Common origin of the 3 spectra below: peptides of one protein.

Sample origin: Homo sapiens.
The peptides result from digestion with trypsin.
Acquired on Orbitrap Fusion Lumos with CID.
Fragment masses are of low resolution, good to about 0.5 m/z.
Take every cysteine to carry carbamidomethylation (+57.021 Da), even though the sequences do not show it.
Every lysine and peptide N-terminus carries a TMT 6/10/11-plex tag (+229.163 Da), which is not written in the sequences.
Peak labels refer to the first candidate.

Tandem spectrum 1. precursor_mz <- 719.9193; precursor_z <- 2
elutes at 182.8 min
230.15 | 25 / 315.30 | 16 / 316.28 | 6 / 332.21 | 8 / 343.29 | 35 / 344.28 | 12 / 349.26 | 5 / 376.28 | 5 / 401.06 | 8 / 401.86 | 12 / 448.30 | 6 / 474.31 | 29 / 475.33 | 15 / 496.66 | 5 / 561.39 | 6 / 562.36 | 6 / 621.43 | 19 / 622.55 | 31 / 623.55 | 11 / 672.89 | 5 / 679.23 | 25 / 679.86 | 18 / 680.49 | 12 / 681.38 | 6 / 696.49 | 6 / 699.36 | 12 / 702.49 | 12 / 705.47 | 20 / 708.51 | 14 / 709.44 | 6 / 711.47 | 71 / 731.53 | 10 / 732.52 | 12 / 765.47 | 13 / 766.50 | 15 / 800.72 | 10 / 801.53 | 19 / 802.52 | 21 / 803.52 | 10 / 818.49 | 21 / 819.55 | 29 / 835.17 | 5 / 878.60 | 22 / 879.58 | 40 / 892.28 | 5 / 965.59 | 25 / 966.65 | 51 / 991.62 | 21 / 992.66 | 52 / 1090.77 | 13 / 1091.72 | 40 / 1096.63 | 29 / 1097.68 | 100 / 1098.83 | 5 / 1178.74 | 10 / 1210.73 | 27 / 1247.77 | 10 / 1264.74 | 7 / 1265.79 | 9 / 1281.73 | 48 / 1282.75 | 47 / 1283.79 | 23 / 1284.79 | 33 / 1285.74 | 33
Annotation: 315.30 is a1, 332.21 is y3-17, 343.29 is b1, 349.26 is y3, 448.30 is y4, 474.31 is b2, 561.39 is y5, 621.43 is b3, 680.49 is a4, 708.51 is b4, 709.44 is b4+i, 731.53 is y7, 765.47 is b5, 801.53 is y8-17, 818.49 is y8, 878.60 is b6, 965.59 is y9, 991.62 is b7, 1090.77 is b8, 1096.63 is y10, 1264.74 is b10
Candidate: LMFSGLLVSSR
How sure: 0.99

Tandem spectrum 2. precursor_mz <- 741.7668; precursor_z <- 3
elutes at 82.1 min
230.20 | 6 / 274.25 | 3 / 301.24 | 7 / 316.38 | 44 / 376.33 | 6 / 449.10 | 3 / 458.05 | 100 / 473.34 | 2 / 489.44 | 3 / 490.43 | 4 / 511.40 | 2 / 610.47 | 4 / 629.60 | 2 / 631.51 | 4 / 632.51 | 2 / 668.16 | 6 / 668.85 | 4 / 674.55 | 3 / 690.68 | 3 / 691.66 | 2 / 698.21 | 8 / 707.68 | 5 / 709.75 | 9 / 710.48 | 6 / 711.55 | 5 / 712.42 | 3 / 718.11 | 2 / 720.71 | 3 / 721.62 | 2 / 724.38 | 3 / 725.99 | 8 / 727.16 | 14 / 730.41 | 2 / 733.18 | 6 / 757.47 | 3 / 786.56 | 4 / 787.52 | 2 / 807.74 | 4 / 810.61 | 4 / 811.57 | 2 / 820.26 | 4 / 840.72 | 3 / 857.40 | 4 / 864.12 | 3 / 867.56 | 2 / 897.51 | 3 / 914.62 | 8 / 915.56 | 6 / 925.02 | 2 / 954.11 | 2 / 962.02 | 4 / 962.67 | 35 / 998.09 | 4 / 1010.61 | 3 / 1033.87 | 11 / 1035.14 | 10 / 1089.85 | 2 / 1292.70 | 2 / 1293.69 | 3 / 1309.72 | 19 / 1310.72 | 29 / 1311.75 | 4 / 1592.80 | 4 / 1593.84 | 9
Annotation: 301.24 is b1, 316.38 is y3^2, 376.33 is y1, 458.05 is y6^2, 511.40 is b3, 610.47 is b4, 629.60 is y9^2, 631.51 is y3, 632.51 is y3+i, 707.68 is y11^2, 730.41 is b13-18^2, 807.74 is y13^2, 810.61 is b6, 811.57 is b6+i, 867.56 is b7, 914.62 is y6, 962.02 is y16^2, 1309.72 is b11, 1592.80 is b14
Candidate: APIVTVGVNNDPADVRK
How sure: 0.99

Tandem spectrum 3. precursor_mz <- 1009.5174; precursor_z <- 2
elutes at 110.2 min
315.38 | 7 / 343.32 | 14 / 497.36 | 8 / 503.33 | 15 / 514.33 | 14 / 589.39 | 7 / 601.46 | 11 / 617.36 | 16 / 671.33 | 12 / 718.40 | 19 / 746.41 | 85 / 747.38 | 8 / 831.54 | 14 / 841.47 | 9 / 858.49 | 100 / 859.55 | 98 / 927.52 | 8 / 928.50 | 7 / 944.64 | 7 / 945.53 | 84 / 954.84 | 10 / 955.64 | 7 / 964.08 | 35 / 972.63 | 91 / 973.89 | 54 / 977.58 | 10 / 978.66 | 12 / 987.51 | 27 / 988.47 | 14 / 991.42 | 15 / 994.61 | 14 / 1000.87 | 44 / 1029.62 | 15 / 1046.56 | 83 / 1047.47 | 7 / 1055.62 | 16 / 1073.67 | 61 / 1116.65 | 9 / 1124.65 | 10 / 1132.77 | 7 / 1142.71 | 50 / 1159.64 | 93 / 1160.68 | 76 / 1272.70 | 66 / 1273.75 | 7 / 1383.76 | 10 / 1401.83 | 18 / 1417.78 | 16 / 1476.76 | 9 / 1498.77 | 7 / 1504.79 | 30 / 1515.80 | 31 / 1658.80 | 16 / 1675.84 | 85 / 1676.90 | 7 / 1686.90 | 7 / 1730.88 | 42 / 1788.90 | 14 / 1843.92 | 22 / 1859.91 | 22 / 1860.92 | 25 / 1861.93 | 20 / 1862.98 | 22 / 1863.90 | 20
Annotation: 315.38 is a1, 343.32 is b1, 497.36 is y4-17, 503.33 is b2, 514.33 is y4, 589.39 is a3, 601.46 is y5, 617.36 is b3, 718.40 is a4, 746.41 is b4, 747.38 is b4+i, 831.54 is a5, 841.47 is b5-18 or y7-17, 858.49 is y7, 927.52 is y8-18, 944.64 is a6, 945.53 is y8, 972.63 is b6, 1000.87 is parent-18^2, 1029.62 is y9-17, 1046.56 is y9, 1047.47 is y9+i, 1055.62 is b7-18, 1073.67 is b7, 1132.77 is a8, 1142.71 is b8-18, 1159.64 is y10, 1272.70 is y11, 1273.75 is y11+i, 1383.76 is y12-18, 1401.83 is y12, 1417.78 is b10, 1476.76 is a11, 1498.77 is y13-17, 1504.79 is b11, 1515.80 is y13, 1658.80 is y14-17, 1675.84 is y14, 1676.90 is y14+i, 1730.88 is b13, 1843.92 is b14
Candidate: ICNEILTSPCSPEIR
How sure: 0.99

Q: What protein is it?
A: Condensin complex subunit 3 (NCAPG, Q9BPX3).

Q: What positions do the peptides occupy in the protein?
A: APIVTVGVNNDPADVRK (471-487), LMFSGLLVSSR (718-728), ICNEILTSPCSPEIR (834-848).

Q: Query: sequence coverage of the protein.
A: Covered residues: 43/1015 (4%).